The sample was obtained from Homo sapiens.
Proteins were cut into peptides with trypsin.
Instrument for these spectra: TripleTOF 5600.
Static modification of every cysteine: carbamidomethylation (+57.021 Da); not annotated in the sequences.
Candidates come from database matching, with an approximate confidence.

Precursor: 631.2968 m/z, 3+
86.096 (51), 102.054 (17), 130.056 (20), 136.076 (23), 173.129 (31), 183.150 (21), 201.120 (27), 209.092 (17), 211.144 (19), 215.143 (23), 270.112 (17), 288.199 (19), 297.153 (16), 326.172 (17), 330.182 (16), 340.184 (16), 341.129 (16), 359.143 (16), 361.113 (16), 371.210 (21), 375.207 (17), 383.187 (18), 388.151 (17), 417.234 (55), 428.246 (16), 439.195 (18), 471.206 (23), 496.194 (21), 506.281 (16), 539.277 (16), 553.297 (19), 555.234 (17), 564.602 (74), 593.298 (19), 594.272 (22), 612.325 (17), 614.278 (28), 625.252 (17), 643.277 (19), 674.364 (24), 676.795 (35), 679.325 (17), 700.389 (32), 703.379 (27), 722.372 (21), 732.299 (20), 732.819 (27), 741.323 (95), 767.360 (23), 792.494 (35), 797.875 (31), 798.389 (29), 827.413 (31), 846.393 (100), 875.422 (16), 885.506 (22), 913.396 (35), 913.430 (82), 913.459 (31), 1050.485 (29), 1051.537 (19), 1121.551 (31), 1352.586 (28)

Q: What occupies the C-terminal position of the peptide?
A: R, arginine.

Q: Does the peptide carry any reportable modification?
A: Nope.

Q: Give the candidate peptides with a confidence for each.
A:
1) LSPLEACAHSFFDELR, probability 99%

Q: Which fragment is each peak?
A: imm L/I = 86.096, imm E = 102.054, a2+ = 173.129, b2+ = 201.120, y2+ = 288.199, internal PLE = 340.184, internal EAC = 361.113, y3+ = 417.234, y11++ = 676.795, y5+ = 679.325, y12++ = 741.323, y14++ = 846.393, y7+ = 913.430, y8+ = 1050.485, y11+ = 1352.586

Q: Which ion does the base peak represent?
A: You are looking at y14++ at m/z 846.393, which corresponds to the last 14 residues (PLEACAHSFFDELR), charge 2+.